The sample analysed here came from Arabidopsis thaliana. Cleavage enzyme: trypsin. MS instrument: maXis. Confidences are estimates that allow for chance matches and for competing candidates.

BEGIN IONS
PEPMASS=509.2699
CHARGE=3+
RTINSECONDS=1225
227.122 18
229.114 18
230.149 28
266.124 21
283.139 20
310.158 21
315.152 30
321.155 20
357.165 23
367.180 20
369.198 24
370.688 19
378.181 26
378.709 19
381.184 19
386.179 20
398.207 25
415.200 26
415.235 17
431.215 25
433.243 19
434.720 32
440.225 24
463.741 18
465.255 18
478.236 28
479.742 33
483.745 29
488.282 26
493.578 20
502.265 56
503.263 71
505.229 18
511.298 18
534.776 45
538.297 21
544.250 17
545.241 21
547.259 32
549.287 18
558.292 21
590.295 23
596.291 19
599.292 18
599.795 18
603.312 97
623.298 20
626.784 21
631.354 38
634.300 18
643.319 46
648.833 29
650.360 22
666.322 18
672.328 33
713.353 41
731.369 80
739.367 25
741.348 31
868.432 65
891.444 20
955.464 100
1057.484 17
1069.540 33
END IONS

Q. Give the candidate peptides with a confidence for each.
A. TKVELSHQDAELR [almost certain, 99%]

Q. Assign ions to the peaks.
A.
230.15,b2
434.72,y7 2+
478.24,y8 2+
488.28,y4
503.26,prec-H2O 3+
534.78,y9 2+
590.30,y10-H2O 2+
599.29,y10 2+
599.80,y10 2+ 13C
603.31,y5
648.83,y11 2+
713.35,y6-H2O
731.37,y6
868.43,y7
955.46,y8

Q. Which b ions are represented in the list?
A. b2.

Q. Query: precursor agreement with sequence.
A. The error is -1.1 ppm relative to the theoretical m/z of 509.2705.

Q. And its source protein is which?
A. Ubiquitin C-terminal hydrolase 13 (UBP13, Q84WU2), residues 936 to 948; number of other genes with the same peptide: 3.

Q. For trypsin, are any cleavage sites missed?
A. 1 (after K2).